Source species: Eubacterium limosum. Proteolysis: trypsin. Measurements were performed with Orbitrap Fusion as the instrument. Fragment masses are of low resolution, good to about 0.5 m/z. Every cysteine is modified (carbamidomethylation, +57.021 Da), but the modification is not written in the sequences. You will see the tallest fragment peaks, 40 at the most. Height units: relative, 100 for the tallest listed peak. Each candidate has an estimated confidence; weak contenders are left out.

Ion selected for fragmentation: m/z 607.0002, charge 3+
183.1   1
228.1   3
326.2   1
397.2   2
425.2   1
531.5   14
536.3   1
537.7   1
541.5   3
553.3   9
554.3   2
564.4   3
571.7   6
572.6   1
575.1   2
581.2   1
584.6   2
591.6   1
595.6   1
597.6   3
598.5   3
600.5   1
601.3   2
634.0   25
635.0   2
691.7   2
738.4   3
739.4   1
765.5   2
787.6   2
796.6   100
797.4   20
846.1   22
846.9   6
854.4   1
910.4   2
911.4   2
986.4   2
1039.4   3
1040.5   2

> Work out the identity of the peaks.
- y6, 738.4
- y8, 910.4
- y9, 1039.4
- y11^2, 634.0
- y14^2, 796.6
- y14^3, 531.5
- y15^2, 846.1
- y15^3, 564.4
- b2, 228.1
- b5, 553.3
- b10^2, 541.5
- b5 isotope, 554.3
- y6 isotope, 739.4
- y9 isotope, 1040.5

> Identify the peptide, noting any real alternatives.
KVPLDVKEGDEVIYSK
Estimated confidence: 99%

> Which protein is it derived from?
Co-chaperonin GroES (groES, A0AAC9W3J5), residues 53 to 68.

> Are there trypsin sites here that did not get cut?
Total missed: 2 (after K1 and K7).

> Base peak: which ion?
Identity of m/z 796.6: y14^2 - the last 14 residues (PLDVKEGDEVIYSK), charge 2+.

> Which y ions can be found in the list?
y6, y8, y9, y11, y14 and y15.